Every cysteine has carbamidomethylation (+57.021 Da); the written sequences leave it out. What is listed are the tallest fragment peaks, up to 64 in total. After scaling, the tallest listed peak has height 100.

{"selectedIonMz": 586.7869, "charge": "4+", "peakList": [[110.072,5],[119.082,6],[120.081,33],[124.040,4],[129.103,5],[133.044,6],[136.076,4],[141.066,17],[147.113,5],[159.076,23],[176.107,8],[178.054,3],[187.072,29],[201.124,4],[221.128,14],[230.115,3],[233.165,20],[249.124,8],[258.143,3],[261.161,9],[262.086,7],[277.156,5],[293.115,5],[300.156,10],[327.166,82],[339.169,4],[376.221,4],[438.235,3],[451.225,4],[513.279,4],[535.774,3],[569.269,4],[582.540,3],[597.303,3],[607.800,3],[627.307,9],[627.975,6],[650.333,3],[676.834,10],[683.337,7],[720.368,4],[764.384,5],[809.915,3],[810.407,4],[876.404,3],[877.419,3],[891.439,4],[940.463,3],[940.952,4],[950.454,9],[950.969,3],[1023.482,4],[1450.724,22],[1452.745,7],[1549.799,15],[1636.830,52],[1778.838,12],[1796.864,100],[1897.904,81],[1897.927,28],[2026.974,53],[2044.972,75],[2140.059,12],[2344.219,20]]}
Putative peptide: GEIFTCSVVHEALHNHHTQK
Reliability: almost certain
Monoisotopic mass: 2343.1178 Da; Intensity explained: 71%; Bonds covered: 14 of 19; Measured neutral mass: 2343.118 Da; Specificity: one end was not made by the enzyme; Residues the ladder does not order: G1-E2, V9-H10, E11-L13, T18-Q19
Fragment matches:
  1796.864 y15
  1897.904 y16
  2044.972 y17
  2026.974 y17-H2O
  1636.830 y14
  120.081 imm(F)
  187.072 b2
  159.076 a2
  1450.724 y12
  233.165 int IF-CO
  1549.799 y13
  221.128 int FT-CO
  1778.838 y15-H2O
  2140.059 y18-H2O
  300.156 b3
  261.161 int IF
  249.124 int FT
  262.086 int TC
  133.044 imm(C(cam))
  110.072 imm(H)
  147.113 y1
  129.103 y1-H2O
  764.384 y6
  810.407 y14-NH3^2
  451.225 y7^2
  513.279 y4
  376.221 y3
  940.952 y16-NH3^2
  809.915 y14-H2O^2
  650.333 y5
  230.115 int TQ
  940.463 y16-H2O^2
  607.800 y10^2
  582.540 precursor-NH3^4
  876.404 b8-H2O
  258.143 y2-NH3

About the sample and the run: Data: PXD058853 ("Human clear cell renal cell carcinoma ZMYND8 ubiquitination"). Material from Homo sapiens was analysed. Sample details: strain: HEK293T; material: cell lysate immunoprecipitate; genotype: overexpression of tagged ZMYND8, ubiquitin and SPOP. Protease for the digest: trypsin. Data acquired on LTQ Orbitrap Elite. Where isotope peaks gave a fragment's charge, it was converted to its singly charged m/z.